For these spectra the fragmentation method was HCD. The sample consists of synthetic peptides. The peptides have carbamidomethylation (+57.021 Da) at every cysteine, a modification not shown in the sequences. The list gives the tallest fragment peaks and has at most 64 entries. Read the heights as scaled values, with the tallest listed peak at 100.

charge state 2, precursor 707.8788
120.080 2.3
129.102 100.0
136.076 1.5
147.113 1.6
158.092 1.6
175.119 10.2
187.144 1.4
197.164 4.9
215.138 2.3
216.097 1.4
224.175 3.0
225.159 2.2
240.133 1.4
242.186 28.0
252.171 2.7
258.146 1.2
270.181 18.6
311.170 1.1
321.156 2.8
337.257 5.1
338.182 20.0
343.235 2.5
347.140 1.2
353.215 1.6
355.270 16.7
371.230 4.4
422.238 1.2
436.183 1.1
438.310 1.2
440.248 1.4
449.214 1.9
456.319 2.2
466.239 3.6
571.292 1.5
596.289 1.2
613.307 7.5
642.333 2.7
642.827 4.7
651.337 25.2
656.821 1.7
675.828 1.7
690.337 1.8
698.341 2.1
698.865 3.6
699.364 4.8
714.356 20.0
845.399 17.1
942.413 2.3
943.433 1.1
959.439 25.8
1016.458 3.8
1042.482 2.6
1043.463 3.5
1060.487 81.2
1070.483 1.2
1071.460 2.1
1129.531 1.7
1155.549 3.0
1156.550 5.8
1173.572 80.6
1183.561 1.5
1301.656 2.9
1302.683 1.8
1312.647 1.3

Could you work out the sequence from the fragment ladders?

For precursor m/z 707.8788 and charge 2+: neutral mass 1413.743 Da.

y-ion series, C-terminus onward, starting at 19.018 (water plus a proton):
y1 175.119: +156.101 = R
y2 338.182: +163.063 = Y
y3 466.239: +128.057 = Q
y4 613.307: +147.068 = F
y5 714.356: +101.049 = T
y6 845.399: +131.043 = M
y7 959.439: +114.040 = N
y8 1060.487: +101.048 = T
y9 1173.572: +113.085 = L/I
y10 1301.656: +128.084 = K
Step from the final y ion to the whole peptide (MH+): 113.09 = L/I

b-ion series, N-terminus onward, starting at 1.007 (a proton):
b2 242.186: +241.179 = a gap (could be K + L/I, in either order)
b3 355.270: +113.084 = L/I
b4 456.319: +101.049 = T

The assignment is IKITNMTFQYR, and calculation gives its mass as 1413.744 Da. The masses do not tell L from I, so that choice is not read from the ladders.

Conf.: 0.99
Fragment annotation: [(175.119, "y1"), (338.182, "y2"), (466.239, "y3"), (613.307, "y4"), (714.356, "y5"), (845.399, "y6"), (959.439, "y7"), (1060.487, "y8"), (1173.572, "y9"), (1301.656, "y10"), (651.337, "y10 2+"), (242.186, "b2"), (355.270, "b3"), (456.319, "b4"), (158.092, "y1-NH3"), (321.156, "y2-NH3"), (449.214, "y3-NH3"), (942.413, "y7-NH3"), (1042.482, "y8-H2O"), (1043.463, "y8-NH3"), (1156.550, "y9-NH3"), (642.333, "y10-H2O 2+"), (642.827, "y10-NH3 2+"), (224.175, "b2-H2O"), (225.159, "b2-NH3"), (337.257, "b3-H2O"), (438.310, "b4-H2O"), (699.364, "p-NH3 2+"), (187.144, "int IT-CO"), (215.138, "int IT"), (216.097, "int TN"), (343.235, "int KIT"), (347.140, "int TNM"), (120.080, "Imm-F"), (136.076, "Imm-Y")]